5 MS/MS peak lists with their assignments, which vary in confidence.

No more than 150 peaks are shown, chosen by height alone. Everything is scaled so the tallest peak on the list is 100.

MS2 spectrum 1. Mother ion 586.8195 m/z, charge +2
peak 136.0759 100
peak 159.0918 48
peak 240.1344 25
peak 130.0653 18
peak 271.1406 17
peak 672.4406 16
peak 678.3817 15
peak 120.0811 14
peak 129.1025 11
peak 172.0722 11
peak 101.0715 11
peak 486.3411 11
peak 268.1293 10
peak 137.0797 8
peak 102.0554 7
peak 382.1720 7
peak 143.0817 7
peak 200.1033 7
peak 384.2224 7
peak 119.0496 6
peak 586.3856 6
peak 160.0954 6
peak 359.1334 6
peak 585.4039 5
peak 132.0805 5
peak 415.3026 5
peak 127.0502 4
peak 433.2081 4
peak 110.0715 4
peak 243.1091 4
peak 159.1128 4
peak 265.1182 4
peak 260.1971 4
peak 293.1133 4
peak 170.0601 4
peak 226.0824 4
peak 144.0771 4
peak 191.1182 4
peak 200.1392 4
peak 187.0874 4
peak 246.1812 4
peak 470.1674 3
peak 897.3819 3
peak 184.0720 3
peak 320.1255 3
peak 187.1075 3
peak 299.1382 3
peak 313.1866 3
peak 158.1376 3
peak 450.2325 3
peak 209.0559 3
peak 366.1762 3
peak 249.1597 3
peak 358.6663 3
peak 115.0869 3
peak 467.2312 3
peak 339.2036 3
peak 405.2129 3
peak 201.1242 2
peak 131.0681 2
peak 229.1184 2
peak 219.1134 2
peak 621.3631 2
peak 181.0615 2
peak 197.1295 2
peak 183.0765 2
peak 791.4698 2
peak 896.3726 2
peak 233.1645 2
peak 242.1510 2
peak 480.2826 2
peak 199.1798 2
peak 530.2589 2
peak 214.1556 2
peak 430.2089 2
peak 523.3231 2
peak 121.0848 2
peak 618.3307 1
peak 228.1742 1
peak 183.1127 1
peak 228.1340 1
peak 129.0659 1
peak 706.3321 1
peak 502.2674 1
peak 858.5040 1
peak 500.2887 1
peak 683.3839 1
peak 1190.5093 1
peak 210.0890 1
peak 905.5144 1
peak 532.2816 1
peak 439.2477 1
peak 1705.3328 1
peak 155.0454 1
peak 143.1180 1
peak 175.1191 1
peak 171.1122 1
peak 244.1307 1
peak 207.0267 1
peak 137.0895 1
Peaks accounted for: 246.1812 y2, 621.3631 y5, 678.3817 y6, 791.4698 y7, 172.0722 b2, 382.1720 b4, 129.1025 y1-18, 155.0454 b2-17, 268.1293 b3-17, 144.0771 a2, 120.0811 imm(F), 121.0848 imm(F)+i
Peptide candidates:
  NGIN[Ammonia-loss]IGFDLVK | 0.45
  N[Ammonia-loss]GINIGFDLVK | 0.05
Too few site-determining ions to place the modification firmly.

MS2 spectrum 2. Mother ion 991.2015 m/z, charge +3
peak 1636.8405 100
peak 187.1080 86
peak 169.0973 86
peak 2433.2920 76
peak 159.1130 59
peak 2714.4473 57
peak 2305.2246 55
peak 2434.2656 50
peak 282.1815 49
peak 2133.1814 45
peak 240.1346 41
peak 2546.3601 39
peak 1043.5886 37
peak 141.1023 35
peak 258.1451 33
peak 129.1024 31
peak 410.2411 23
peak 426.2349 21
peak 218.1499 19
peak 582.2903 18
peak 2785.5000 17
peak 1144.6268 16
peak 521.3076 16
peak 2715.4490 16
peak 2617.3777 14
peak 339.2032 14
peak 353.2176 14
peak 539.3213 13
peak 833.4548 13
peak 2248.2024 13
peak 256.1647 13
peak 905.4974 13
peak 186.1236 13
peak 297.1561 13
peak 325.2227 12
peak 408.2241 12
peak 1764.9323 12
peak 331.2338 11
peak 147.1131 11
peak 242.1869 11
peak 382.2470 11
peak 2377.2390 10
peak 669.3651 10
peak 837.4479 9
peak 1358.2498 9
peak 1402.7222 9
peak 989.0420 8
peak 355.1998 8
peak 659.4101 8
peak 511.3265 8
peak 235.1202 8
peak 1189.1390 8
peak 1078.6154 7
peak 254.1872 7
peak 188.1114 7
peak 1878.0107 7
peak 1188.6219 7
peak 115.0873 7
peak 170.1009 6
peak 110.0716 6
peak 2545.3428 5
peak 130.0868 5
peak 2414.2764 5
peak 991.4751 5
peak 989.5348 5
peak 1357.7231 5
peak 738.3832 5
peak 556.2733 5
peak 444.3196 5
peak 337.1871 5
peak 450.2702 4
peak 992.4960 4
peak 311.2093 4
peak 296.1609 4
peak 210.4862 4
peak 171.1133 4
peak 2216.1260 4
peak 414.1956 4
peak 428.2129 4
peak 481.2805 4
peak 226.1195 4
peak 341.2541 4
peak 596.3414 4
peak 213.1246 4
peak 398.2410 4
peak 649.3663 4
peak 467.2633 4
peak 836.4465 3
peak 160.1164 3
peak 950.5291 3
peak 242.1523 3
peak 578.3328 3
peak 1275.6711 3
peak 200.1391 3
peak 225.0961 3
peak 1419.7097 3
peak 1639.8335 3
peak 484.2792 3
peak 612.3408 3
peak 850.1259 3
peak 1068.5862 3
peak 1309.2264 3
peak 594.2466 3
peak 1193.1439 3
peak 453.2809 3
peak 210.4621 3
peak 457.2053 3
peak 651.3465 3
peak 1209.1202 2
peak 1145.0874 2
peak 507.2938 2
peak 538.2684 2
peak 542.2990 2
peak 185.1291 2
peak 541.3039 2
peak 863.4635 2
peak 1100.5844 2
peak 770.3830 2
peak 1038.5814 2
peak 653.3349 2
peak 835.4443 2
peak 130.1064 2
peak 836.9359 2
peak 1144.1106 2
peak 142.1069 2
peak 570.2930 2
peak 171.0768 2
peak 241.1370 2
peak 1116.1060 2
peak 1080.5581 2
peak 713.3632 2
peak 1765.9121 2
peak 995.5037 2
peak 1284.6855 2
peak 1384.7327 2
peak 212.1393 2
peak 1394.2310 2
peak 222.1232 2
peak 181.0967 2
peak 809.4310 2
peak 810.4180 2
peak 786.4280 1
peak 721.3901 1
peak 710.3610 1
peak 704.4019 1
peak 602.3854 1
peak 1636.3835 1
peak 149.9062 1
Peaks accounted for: 147.1131 y1, 218.1499 y2, 331.2338 y3, 444.3196 y4, 602.3854 y6, 659.4101 y7, 833.4548 y8, 1043.5886 y10, 1144.6268 y11, 1402.7222 y13, 1636.8405 y15, 1764.9323 y16, 1878.0107 y17, 989.0420 y18^2, 1038.5814 y19^2, 2133.1814 y20, 2248.2024 y21, 2305.2246 y22, 1188.6219 y23^2, 2433.2920 y24, 2546.3601 y25, 2617.3777 y26, 2714.4473 y27, 1357.7231 y27^2, 2785.5000 y28, 187.1080 b2, 258.1451 b3, 355.1998 b4, 426.2349 b5, 539.3213 b6, 596.3414 b7, 995.5037 b12, 129.1024 y1-18, 130.0868 y1-17, 200.1391 y2-18, 1384.7327 y13-18, 810.4180 y15-17^2, 1116.1060 y21-17^2, 1144.1106 y22-18^2, 169.0973 b2-18, 240.1346 b3-18, 337.1871 b4-18, 408.2241 b5-18, 521.3076 b6-18, 578.3328 b7-18, 649.3663 b8-18, 159.1130 a2, 398.2410 a5, 511.3265 a6, 171.1133 internal VA, 185.1291 internal AL, 235.1202 internal PH, 242.1523 internal ALG, 242.1869 internal LK, 256.1647 internal GVV, 282.1815 internal PAL, 339.2032 internal VAPA, 341.2541 internal VLK, 353.2176 internal APAL, 410.2411 internal PALGA, 467.2633 internal PALGAG, 110.0716 imm(H), 130.1064 y1-18+i, 160.1164 a2+i, 170.1009 b2-18+i, 188.1114 b2+i, 241.1370 b3-18+i, 989.5348 y18^2+i, 2715.4490 y27+i
Peptide candidates:
  SVAPALGAGN[+0.9840]GVVLKPHEETPIC[+71.0371]GGTLIAK | 0.85

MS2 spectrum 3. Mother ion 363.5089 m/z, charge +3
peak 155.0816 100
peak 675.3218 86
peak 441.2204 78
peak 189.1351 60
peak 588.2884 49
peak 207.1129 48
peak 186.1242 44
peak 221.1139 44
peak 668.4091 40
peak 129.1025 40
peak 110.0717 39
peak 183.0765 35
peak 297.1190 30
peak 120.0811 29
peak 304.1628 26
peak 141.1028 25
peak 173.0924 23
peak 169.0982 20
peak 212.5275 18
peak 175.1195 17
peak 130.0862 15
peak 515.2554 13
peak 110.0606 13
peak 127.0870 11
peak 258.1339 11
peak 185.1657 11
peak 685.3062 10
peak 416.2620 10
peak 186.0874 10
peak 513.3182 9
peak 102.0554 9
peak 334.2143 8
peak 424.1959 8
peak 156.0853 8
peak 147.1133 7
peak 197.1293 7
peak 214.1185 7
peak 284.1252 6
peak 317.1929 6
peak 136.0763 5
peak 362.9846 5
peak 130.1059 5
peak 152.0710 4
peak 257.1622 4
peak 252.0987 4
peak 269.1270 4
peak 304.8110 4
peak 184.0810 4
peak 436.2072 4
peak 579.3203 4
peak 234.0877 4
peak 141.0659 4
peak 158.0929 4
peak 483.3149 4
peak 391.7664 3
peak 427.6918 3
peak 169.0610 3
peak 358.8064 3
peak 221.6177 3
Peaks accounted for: 175.1195 y1, 304.1628 y2, 441.2204 y3, 221.1139 y3^2, 588.2884 y4, 675.3218 y5, 158.0929 y1-17, 424.1959 y3-17, 436.2072 y7-17^2, 183.0765 b2-18, 297.1190 b3-18, 102.0554 a1, 173.0924 a2, 186.0874 internal AN, 186.1242 internal NV-28, 214.1185 internal NV, 110.0717 imm(H), 120.0811 imm(F), 184.0810 b2-18+i, 221.6177 y3^2+i
Peptide candidates:
  EANVSFHD[Methyl]R | 0.85
Molecular formula: C46H69N15O16 | Matched intensity: 49%

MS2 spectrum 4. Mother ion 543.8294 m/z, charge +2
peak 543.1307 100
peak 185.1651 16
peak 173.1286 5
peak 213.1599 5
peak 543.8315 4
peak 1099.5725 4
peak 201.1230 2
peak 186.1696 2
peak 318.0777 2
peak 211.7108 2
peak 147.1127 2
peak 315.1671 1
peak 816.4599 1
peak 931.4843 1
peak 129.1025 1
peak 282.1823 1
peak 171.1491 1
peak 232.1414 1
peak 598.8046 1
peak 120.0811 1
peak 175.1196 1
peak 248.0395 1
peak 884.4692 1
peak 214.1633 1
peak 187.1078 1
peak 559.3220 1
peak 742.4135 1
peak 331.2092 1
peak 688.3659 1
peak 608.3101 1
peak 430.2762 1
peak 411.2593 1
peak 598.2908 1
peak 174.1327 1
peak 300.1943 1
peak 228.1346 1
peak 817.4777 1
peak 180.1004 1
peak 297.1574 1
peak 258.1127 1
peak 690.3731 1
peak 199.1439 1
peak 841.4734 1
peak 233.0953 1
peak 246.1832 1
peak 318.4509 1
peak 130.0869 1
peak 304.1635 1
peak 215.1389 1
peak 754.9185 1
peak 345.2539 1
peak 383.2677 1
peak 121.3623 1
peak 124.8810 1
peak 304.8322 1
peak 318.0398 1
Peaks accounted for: 147.1127 y1, 246.1832 y2, 345.2539 y3, 817.4777 y7, 742.4135 b6, 841.4734 b7, 129.1025 y1-18, 130.0869 y1-17, 543.8315 precursor^2
Peptide candidates:
  LRE[Methyl]ITDVVK | 0.25
  LREITD[Methyl]VVK | 0.10
Too few site-determining ions to place the modification firmly.

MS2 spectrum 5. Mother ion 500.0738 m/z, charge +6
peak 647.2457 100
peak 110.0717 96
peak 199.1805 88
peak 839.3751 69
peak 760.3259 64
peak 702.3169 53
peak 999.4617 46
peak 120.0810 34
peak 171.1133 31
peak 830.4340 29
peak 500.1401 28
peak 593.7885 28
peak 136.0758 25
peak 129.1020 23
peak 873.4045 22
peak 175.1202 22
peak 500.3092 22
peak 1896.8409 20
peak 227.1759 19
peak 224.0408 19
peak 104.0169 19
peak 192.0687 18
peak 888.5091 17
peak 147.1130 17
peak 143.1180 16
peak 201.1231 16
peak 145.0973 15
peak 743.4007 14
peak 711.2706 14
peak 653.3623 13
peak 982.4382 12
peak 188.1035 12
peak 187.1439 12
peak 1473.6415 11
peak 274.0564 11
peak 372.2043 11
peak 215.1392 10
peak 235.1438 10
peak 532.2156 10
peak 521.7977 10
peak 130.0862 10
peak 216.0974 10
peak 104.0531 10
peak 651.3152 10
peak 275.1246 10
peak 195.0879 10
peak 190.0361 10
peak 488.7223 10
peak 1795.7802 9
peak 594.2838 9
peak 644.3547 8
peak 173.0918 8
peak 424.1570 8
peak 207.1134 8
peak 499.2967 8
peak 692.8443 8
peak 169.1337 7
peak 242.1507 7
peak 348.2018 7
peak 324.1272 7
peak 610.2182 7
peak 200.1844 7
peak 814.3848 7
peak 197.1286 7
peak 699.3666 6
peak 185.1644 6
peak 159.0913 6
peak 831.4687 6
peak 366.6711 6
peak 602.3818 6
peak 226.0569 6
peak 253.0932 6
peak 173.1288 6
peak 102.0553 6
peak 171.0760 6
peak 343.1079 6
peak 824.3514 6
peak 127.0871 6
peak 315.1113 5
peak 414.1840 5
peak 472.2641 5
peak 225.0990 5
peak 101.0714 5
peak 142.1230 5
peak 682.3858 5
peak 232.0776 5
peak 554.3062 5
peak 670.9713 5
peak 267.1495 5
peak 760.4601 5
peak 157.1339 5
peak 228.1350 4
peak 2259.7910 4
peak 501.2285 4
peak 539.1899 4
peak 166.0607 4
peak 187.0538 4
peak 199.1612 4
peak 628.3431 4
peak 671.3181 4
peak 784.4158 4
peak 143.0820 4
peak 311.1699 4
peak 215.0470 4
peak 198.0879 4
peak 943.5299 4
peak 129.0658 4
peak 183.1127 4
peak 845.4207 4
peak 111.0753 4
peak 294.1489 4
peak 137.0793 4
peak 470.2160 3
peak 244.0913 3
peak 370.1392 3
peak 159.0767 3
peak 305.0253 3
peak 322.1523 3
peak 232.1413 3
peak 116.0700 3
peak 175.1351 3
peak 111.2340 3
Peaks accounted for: 175.1202 y1, 702.3169 y6, 839.3751 y7, 488.7223 y8^2, 593.7885 y10^2, 651.3152 y11^2, 1795.7802 y16, 1896.8409 y17, 532.2156 b4, 647.2457 b5, 324.1272 b5^2, 760.3259 b6, 873.4045 b7, 845.4207 a7, 348.2018 internal PIH, 424.1570 internal DHGN, 102.0553 imm(E), 104.0531 imm(M), 110.0717 imm(H), 111.0753 imm(H)+i
Peptide candidates:
  MREDDLLIITADHGNDPIHHGTDH[Oxidation]TR | 0.35

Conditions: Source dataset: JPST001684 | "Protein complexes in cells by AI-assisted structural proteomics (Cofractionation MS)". The sample is from Bacillus subtilis subsp. subtilis str. 168. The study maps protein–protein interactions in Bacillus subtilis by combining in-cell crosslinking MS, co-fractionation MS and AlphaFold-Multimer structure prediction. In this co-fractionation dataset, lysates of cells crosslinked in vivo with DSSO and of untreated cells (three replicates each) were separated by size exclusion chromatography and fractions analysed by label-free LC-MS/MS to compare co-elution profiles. Proteins were digested with trypsin. Data acquired on Q Exactive.